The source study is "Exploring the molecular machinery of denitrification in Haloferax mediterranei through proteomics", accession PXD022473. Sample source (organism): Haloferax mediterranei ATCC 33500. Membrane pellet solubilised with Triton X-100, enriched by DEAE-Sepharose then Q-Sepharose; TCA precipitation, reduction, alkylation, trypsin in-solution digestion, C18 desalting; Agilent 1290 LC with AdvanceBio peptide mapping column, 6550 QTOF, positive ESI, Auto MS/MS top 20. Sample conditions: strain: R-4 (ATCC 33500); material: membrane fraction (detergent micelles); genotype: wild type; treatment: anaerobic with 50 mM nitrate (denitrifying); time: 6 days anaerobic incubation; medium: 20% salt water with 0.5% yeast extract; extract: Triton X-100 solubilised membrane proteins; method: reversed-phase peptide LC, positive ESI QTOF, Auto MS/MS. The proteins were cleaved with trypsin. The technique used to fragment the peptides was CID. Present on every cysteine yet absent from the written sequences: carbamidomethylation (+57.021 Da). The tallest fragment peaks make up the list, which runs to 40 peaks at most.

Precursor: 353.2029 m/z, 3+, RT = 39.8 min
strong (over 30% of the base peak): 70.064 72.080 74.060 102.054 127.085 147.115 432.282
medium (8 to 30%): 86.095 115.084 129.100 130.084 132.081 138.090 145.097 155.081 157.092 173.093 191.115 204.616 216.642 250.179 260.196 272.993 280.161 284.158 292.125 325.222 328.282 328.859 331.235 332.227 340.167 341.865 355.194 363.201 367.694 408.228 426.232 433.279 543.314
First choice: GPVTAAETAIK (confidence 99%)
Molecular formula: C46H80N12O16
Intensity explained: 66%
Cleavages seen: 7 of 10
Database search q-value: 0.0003
Source protein: Uncharacterized protein (HFX_5226, I3R9Z8)
Species: Haloferax mediterranei
Measured neutral mass: 1056.587 Da
Identified fragments: 147.115 y1; 74.060 y1²⁺; 260.196 y2; 331.235 y3; 432.282 y4; 216.642 y4²⁺; 155.081 b2; 355.194 b4; 426.232 b5; 130.084 y1-NH3; 543.314 y5-H2O; 408.228 b5-H2O; 127.085 a2; 145.097 int. TA-CO; 173.093 int. TA; 70.064 imm. P; 72.080 imm. V; 86.095 imm. L/I; 102.054 imm. E